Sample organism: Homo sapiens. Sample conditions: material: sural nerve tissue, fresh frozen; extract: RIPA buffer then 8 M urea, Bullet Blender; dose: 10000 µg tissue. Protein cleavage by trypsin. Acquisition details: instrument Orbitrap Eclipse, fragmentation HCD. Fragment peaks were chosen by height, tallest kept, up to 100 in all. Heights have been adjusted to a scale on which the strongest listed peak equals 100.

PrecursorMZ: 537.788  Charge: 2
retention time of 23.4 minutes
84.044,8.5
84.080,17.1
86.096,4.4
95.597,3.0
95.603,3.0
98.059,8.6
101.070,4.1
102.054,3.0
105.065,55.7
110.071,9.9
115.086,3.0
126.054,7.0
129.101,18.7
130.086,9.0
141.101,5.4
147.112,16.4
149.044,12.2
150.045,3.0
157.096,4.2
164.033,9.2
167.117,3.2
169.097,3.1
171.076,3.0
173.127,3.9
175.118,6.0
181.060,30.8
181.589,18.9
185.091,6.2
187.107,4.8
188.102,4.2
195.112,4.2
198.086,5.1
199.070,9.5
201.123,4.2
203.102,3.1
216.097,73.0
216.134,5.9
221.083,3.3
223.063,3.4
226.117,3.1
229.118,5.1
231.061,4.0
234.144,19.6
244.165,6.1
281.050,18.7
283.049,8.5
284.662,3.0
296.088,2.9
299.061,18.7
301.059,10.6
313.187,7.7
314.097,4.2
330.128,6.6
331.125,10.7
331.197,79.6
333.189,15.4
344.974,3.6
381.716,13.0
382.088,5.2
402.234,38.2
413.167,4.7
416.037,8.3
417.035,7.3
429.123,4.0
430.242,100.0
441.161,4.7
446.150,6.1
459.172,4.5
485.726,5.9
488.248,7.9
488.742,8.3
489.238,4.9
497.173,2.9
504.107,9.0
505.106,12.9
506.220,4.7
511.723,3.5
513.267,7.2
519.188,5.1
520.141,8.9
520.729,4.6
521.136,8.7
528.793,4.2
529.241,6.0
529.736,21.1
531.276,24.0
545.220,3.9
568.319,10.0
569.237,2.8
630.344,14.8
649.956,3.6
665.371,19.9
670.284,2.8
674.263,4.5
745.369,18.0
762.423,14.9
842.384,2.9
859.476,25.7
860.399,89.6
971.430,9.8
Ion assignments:
175.118 → y1
568.319 → y5
284.662 → y5^2+
665.371 → y6
333.189 → y6^2+
762.423 → y7
381.716 → y7^2+
859.476 → y8
430.242 → y8^2+
216.097 → b2
198.086 → b2-18
199.070 → b2-17
188.102 → a2
84.044 → imm Q-17
101.070 → imm Q
Rank 1: SQPPPPQPAR
How sure: near certain
Elemental formula: C47H75N15O14; Calculated mass: 1073.5618 Da; Species: Homo sapiens; Neutral mass: 1073.561 Da